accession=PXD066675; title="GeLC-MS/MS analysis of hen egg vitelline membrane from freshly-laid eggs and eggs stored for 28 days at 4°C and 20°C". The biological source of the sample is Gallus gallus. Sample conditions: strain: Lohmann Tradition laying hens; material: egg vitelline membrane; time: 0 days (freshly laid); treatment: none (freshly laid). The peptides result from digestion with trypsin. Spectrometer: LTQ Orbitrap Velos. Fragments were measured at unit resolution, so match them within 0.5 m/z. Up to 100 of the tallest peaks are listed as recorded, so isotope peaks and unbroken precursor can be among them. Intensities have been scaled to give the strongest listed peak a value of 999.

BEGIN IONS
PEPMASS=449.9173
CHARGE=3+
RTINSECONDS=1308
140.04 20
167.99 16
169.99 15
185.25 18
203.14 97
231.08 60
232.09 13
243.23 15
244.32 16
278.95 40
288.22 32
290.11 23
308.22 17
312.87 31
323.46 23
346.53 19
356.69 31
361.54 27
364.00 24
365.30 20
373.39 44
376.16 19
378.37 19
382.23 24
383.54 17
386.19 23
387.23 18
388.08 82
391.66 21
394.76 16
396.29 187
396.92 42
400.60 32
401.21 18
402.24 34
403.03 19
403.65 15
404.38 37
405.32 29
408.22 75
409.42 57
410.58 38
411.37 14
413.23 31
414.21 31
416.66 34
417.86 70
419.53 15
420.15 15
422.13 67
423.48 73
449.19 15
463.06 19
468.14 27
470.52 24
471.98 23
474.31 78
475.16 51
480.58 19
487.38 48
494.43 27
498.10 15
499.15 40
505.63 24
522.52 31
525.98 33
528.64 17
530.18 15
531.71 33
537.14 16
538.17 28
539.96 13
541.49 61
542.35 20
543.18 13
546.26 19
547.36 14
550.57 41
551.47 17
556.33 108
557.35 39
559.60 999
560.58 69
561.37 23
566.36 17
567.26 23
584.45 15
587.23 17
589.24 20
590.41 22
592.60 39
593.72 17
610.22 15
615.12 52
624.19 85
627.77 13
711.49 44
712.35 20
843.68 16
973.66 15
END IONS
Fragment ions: 388.08: y3 | 487.38: y4 | 711.49: y6 | 474.31: y8^2 | 559.60: y10^2 | 231.08: b2 | 288.22: b3 | 538.17: b5 | 203.14: a2 | 624.19: y5 or y11^2 | 712.35: y6 M+1
Peptide call: TEGLHVSHVLQK - almost certain
Modifications: none; Chemical formula: C59H98N18O18; Matched intensity: 37%; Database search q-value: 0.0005; Protein: Serpin family E member 2 (SERPINE2, A0A8V1ACC3); Location: 391-402; Taxon: Gallus gallus; Observed mass: 1346.730 Da